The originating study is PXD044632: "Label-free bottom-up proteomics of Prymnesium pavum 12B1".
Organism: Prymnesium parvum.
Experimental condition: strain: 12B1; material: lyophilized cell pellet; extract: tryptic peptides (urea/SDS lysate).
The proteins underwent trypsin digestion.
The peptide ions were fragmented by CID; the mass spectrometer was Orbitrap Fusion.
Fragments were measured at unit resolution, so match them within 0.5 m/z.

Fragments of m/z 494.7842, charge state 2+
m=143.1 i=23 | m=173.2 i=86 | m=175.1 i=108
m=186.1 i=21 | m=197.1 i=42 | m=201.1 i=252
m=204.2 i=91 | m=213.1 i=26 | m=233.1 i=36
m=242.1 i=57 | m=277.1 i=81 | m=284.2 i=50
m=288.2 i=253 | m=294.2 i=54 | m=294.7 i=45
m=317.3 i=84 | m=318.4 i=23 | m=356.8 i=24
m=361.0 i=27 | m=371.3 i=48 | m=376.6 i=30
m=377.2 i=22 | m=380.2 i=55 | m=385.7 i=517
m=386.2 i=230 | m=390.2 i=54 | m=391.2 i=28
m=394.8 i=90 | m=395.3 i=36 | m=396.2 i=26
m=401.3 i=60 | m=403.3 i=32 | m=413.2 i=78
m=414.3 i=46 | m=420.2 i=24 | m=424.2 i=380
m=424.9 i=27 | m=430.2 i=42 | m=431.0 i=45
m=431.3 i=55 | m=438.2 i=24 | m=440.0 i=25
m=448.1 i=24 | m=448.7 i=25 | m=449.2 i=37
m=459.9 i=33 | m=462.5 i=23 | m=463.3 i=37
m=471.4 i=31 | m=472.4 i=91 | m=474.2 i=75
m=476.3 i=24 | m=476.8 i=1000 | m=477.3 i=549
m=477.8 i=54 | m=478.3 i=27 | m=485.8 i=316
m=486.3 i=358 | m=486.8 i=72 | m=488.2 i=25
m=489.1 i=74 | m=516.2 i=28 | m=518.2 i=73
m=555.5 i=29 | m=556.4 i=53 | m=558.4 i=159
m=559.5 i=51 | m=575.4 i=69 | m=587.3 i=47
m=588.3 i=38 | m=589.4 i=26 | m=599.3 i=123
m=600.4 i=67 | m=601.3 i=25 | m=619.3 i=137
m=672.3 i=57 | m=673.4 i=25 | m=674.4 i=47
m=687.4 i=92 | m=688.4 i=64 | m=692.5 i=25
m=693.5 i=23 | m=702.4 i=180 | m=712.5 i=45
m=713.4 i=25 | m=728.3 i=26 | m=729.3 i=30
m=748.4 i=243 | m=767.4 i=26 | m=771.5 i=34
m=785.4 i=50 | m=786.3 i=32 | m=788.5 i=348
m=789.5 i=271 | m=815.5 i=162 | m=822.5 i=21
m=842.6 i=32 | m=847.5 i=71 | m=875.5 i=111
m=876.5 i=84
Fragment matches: y8-H2O++ (385.7); y8+ (788.5); parent-H2O++ (485.8); b2+ (201.1); y6+ (558.4); y9+ (875.5); y7+ (687.4); y2+ (204.2); y8++ (394.8); a2+ (173.2); y3+ (317.3); b7+ (672.3); b4+ (431.3); y6+ M+1 (559.5); b3-H2O+ (284.2); b8+ (785.4); y8-NH3+ (771.5); a4+ (403.3); b9+ (842.6); b8+ M+1 (786.3); b8-H2O+ (767.4); b7+ M+1 (673.4); b5+ (488.2); y2-H2O+ (186.1)
Likeliest peptide: ISTEGALLGK
Confidence: very high, 99%
Elemental formula: C43H77N11O15
Calculated monoisotopic mass: 987.5601 Da
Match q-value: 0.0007
Measured neutral mass: 987.554 Da
Order not fixed by the main ion series: A6-L7